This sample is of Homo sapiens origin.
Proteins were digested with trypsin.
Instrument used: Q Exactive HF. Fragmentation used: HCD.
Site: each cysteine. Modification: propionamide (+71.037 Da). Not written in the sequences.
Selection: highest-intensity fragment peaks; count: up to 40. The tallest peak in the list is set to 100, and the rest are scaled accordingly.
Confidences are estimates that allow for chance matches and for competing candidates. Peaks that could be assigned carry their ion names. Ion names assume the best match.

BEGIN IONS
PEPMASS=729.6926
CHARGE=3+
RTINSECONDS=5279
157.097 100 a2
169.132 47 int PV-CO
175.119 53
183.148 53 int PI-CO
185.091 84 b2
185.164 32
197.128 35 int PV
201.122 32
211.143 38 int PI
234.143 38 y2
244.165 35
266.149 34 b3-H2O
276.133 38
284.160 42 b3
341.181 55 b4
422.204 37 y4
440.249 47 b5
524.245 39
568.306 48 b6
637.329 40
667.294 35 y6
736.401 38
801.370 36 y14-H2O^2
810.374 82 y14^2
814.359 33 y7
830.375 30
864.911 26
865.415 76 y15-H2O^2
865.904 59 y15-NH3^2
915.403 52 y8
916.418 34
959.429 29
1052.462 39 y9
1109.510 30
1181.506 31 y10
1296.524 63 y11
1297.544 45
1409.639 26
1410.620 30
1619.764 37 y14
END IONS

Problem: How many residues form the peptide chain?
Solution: Length: 20 residues.

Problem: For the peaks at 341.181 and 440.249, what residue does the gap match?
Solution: Peak-to-peak difference 99.068; matches valine (V), residue mass 99.068.

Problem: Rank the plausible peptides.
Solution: SPVGVQPILN[Deamidated]EHTFCAGMSK
Probability correct: 98%